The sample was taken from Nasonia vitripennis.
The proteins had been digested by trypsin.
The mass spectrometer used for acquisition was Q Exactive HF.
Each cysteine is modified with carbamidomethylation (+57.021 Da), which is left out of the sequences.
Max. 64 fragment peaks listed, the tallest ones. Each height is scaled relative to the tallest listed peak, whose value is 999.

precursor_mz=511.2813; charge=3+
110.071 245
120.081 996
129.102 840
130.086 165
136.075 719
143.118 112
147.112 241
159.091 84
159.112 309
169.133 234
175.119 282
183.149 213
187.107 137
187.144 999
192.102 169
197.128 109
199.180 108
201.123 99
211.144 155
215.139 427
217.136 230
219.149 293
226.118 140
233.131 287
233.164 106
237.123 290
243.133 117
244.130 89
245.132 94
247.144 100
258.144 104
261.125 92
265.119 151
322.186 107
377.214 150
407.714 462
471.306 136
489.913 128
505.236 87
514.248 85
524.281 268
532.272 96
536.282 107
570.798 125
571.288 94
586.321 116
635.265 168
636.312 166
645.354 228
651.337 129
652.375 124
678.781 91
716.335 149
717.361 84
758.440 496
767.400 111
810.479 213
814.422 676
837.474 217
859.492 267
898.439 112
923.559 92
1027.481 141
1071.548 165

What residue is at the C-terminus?
Arginine (R)

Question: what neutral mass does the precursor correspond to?
First m/z − 1.00728, then × 3: 1530.822 Da.

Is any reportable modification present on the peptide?
No.

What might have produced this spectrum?
TLFVSGLPMDAKPR
Assignment confidence: 0.99

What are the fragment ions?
{"a2": 187.144, "Imm-F": 120.081, "y7": 814.422, "y7 2+": 407.714, "b2": 215.139, "y1": 175.119, "y10": 1071.548, "internal VSG-H2O": 226.118, "y4": 471.306, "y5": 586.321, "b2-H2O": 197.128, "y10 2+": 536.282, "internal SGL": 258.144, "internal VSG": 244.130, "y6": 717.361}
Likely also present: M[Oxidation]LMIEMDKFTTR [z=3] - b2 261.125, y3 377.214, y4 524.281, y5 652.375, y6 767.400, y7 898.439, y8 1027.481